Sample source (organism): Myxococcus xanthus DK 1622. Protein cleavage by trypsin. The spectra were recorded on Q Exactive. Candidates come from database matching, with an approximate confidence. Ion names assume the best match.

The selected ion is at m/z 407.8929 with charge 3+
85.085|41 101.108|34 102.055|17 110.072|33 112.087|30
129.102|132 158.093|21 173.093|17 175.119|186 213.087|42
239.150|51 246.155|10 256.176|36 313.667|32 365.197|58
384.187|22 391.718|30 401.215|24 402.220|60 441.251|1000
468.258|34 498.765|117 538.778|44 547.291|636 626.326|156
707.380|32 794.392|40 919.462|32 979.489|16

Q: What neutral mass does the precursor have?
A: 1220.657 Da, obtained as 3 × (m/z − 1.00728).

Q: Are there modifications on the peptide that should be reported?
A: Nope.

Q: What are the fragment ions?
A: 441.251 -> y8++ | 547.291 -> y10++ | 175.119 -> y1+ | 626.326 -> y6+ | 498.765 -> y9++ | 402.220 -> parent-NH3+++ | 365.197 -> y10+++ | 538.778 -> y10-NH3++ | 213.087 -> int(PD) | 256.176 -> int(VR) | 101.108 -> a1+ | 468.258 -> int(PDVR) | 313.667 -> y6++ | 112.087 -> immonium R-NH3 | 391.718 -> y7++ | 401.215 -> y3+ | 384.187 -> y3-NH3+ | 158.093 -> y1-NH3+ | 102.055 -> immonium E | 979.489 -> y9-NH3+

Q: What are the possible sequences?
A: KPDVRPGAPER, high